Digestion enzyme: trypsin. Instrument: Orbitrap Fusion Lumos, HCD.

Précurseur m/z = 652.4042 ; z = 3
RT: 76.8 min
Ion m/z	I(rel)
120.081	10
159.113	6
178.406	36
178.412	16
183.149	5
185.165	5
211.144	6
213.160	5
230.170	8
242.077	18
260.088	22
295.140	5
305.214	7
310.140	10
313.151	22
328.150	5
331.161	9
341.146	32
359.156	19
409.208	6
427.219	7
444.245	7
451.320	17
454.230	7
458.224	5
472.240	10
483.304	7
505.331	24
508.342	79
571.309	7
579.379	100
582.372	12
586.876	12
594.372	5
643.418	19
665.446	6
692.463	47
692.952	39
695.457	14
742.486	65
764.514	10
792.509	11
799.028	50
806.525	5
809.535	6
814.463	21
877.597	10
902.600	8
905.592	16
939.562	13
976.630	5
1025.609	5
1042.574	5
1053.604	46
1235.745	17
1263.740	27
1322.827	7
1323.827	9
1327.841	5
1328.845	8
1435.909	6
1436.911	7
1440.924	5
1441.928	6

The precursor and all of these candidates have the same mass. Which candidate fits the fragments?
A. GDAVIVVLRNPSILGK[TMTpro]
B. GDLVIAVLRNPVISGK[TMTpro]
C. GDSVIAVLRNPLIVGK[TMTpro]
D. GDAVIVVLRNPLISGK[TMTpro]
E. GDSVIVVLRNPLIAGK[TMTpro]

The answer is E, GDSVIVVLRNPLIAGK[TMTpro]. b and y ion matches: 2 for A, 2 for B, 7 for C, 2 for D and 17 for E.

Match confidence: firm, 99%
Fragment ions: 183.149 [PL-CO internal]; 185.165 [VI-CO internal]; 211.144 [PL internal]; 213.160 [VI internal]; 242.077 [b3-H2O]; 260.088 [b3]; 305.214 [whole tag]; 331.161 [a4]; 341.146 [b4-H2O]; 359.156 [b4]; 444.245 [a5]; 451.320 [y1]; 454.230 [b5-H2O]; 472.240 [b5]; 483.304 [VLRN internal]; 508.342 [y2]; 571.309 [b6]; 579.379 [y3]; 586.876 [y8(2+)]; 643.418 [y9(2+)]; 692.463 [y4]; 692.952 [y10(2+)]; 742.486 [y11(2+)]; 799.028 [y12(2+)]; 902.600 [y6]; 939.562 [b9]; 1025.609 [a10]; 1053.604 [b10]; 1235.745 [a12]; 1263.740 [b12]